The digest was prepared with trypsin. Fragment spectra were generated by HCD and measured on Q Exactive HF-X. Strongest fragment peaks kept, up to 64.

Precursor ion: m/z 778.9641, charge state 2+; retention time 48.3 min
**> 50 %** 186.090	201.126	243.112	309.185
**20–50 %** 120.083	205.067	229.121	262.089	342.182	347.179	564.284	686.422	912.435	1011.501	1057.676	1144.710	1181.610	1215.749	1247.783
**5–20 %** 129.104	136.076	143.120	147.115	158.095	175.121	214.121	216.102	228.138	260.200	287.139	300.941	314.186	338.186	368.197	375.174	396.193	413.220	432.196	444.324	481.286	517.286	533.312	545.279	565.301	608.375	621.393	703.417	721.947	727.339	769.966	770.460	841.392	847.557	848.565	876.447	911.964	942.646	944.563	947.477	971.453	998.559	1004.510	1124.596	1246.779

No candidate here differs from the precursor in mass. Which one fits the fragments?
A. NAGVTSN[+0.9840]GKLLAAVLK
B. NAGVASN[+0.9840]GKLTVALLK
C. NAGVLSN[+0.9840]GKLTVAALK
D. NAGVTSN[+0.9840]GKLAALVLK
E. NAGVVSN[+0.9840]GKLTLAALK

NAGVASN[+0.9840]GKLTVALLK, option B. Looking at matched b and y ions, we get 8 for A, 13 for B, 8 for C, 8 for D and 8 for E.

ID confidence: 99%
Matched peaks:
y1: 147.115
y2: 260.200
y4: 444.324
y9: 942.646
y10: 1057.676
y11: 1144.710
y12: 1215.749
y12^2: 608.375
y14^2: 686.422
y15^2: 721.947
b2: 186.090
b3: 243.112
b4: 342.182
b5: 413.220
y1-18: 129.104
b5-17: 396.193
a2: 158.095
a4: 314.186
prec-18^2: 769.966
internal AGV: 228.138